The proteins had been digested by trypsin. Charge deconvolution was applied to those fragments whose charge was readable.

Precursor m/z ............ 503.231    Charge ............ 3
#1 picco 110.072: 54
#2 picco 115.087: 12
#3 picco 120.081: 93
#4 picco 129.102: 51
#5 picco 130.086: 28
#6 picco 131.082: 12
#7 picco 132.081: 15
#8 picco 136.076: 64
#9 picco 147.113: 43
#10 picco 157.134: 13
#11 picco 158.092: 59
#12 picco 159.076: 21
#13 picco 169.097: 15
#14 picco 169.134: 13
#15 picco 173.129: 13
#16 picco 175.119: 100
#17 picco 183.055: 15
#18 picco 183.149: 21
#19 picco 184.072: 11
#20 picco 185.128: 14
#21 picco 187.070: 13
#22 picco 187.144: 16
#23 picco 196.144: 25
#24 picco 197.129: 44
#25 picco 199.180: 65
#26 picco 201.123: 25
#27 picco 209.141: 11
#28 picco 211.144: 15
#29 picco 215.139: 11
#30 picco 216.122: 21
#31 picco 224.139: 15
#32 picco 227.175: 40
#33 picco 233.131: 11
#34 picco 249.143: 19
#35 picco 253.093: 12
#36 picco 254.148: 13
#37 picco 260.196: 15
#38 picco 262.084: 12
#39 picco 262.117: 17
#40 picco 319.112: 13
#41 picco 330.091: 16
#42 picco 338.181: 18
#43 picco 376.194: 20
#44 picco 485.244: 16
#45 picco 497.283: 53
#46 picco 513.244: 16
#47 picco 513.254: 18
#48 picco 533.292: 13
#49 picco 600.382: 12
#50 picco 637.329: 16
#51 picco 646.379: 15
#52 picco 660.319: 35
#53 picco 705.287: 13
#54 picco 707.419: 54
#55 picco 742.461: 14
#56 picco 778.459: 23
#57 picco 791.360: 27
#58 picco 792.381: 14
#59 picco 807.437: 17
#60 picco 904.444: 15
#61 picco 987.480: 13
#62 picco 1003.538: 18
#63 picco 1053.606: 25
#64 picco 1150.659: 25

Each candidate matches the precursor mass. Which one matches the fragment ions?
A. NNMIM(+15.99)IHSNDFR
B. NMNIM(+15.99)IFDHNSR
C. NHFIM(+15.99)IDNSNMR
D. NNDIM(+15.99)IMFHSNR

NNDIM(+15.99)IMFHSNR, listed as D.

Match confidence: confident, 99%
Ions assigned:
- 110.072: imm H
- 120.081: imm F
- 158.092: y1-NH3
- 175.119: y1
- 376.194: y3
- 513.254: y4
- 660.319: y5
- 791.360: y6
- 904.444: y7
- 987.480: y8-CH4SO